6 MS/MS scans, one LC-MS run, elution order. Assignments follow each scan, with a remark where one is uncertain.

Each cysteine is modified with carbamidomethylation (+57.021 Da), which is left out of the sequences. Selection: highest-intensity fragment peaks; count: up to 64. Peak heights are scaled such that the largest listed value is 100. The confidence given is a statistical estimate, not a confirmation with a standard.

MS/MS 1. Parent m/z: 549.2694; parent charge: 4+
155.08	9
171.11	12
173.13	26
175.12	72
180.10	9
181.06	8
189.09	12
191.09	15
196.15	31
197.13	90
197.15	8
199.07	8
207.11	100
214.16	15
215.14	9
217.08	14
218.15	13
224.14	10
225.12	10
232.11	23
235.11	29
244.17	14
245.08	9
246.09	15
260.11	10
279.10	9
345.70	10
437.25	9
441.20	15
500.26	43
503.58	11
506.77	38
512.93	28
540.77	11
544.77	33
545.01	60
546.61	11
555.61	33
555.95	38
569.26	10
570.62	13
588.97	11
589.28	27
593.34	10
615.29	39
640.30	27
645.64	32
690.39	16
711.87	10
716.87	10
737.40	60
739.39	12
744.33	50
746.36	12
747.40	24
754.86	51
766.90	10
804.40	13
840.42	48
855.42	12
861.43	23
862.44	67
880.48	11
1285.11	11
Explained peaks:
- 175.12: y1
- 500.26: y4
- 615.29: y5
- 744.33: y6
- 441.20: y7^2
- 754.86: y12^2
- 503.58: y12^3
- 804.40: y13^2
- 746.36: y12-17^2
- 224.14: b2-18
- 225.12: b2-17
- 569.26: b5-18
- 716.87: b12-18^2
- 214.16: a2
- 544.77: precursor-18^4
- 545.01: precursor-17^4
Possible sequences:
1) QLEDTVTLRQEHEDSTHR | high, 90%
Elemental formula: C89H144N30O35
Calculated mass: 2193.0410 Da
Bonds covered: 7 of 17
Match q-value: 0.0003
Protein: Serine/threonine-protein kinase MRCK beta (Cdc42bpb, Q7TT50)

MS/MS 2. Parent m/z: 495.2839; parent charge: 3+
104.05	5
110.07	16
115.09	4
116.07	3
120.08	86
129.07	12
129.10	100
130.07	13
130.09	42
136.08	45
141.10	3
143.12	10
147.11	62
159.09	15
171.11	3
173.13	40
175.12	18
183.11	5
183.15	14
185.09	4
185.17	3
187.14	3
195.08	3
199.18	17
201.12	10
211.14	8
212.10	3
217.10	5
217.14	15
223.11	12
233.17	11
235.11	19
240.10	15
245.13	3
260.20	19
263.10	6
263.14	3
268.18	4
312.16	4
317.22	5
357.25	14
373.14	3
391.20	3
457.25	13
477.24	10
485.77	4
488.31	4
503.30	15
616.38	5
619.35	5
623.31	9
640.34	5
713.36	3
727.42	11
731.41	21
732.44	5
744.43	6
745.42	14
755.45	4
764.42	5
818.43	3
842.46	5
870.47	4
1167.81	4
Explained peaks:
- 147.11: y1
- 260.20: y2
- 317.22: y3
- 503.30: y4
- 616.38: y5
- 745.42: y6
- 640.34: b5
- 129.10: y1-18
- 130.09: y1-17
- 727.42: y6-18
- 268.18: b2-17
- 623.31: b5-17
- 312.16: b5-17^2
- 159.09: W immonium
Possible sequences:
1) KRPEEVELWGLK | very high, 99%
Elemental formula: C68H110N18O19
Calculated mass: 1482.8195 Da
Bonds covered: 7 of 11
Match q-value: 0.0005
Protein: Kunitz-type protease inhibitor 1 (Spint1, Q9R097)

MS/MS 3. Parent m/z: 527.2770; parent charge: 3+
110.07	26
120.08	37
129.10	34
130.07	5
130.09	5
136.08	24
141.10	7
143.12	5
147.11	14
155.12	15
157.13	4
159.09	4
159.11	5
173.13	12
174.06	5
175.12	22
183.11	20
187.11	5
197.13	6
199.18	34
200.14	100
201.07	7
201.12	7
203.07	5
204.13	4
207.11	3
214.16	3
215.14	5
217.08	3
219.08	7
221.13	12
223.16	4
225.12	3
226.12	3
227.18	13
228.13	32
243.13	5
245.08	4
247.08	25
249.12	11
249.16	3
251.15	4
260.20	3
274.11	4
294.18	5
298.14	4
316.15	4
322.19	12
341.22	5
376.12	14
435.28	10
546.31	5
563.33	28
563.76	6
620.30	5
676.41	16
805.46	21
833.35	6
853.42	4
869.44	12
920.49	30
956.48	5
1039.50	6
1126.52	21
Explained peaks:
- 294.18: y2
- 853.42: y7
- 1039.50: y9
- 1126.52: y10
- 563.76: y10^2
- 620.30: y11^2
- 228.13: b2
- 341.22: b3
- 200.14: a2
- 274.11: int. SDA
- 298.14: int. LSD-18
- 316.15: int. LSD
- 110.07: H immonium
- 120.08: F immonium
Possible sequences:
1) NIILSDAFSHSTKF | high, 90%
Elemental formula: C72H110N18O22
Calculated mass: 1578.8042 Da
Bonds covered: 6 of 13
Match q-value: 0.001
Protein: Adhesion G-protein coupled receptor G6 (Adgrg6, A0A571BEJ4)

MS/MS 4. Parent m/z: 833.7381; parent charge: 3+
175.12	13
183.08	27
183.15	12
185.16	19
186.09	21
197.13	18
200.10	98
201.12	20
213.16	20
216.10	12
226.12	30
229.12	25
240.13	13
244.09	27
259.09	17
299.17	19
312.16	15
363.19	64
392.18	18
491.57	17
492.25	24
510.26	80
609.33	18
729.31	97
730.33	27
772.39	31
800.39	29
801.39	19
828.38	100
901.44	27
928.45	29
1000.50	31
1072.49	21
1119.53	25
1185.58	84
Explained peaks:
- 363.19: y3
- 510.26: y4
- 609.33: y5
- 772.39: y6
- 901.44: y7
- 1000.50: y8
- 1185.58: y10
- 200.10: b2
- 299.17: b3
- 1072.49: b10
- 492.25: y4-18
- 183.08: b2-17
- 186.09: int. GQ
- 201.12: int. DL-28
- 216.10: int. NT
- 229.12: int. DL
- 244.09: int. NE
- 259.09: int. EE
- 392.18: int. VEY
Possible sequences:
1) AQVNTSDLNEELGQVEYVFTDK | high, 90%
Elemental formula: C108H167N27O41
Calculated mass: 2498.1813 Da
Bonds covered: 10 of 21
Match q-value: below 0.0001
Protein: Phospholipid-transporting ATPase IF (Atp11b, Q6DFW5)

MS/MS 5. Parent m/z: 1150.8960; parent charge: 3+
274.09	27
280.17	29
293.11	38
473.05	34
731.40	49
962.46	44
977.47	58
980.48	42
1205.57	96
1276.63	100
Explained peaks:
- 731.40: y6
- 977.47: y8
- 1205.57: y10
- 1276.63: y11
- 980.48: b8
- 962.46: b8-18
- 293.11: int. YE
Possible sequences:
1) FTLM[+15.9949]EQTLPVTVYEMDFLADLMDNSELIR | low, 55%

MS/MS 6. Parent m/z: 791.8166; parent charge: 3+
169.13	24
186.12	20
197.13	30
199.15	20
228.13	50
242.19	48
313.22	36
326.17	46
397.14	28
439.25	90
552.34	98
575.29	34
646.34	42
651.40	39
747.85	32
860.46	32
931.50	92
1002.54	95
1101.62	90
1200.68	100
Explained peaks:
- 575.29: y5
- 646.34: y6
- 860.46: y8
- 931.50: y9
- 1002.54: y10
- 1101.62: y11
- 1200.68: y12
- 242.19: b2
- 313.22: b3
- 186.12: y2-18
- 197.13: b4-17^2
- 199.15: int. VV
- 326.17: int. PVE
- 439.25: int. IPVE
- 552.34: int. PVELI
Possible sequences:
1) LKAPIPVELIVVVAATLASHFGK | high, 90%
Elemental formula: C113H189N27O28
Calculated mass: 2372.4195 Da
Bonds covered: 9 of 22
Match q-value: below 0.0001
Protein: Sulfate transporter (Slc26a2, Q62273)

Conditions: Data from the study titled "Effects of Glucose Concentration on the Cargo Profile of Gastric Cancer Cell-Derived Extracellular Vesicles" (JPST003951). Sample organism: Mus musculus. The sample: strain: GAN-KP gastric cancer cells; material: extracellular vesicles from conditioned medium. The proteins were cleaved with trypsin. Mass spectrometer: Q Exactive.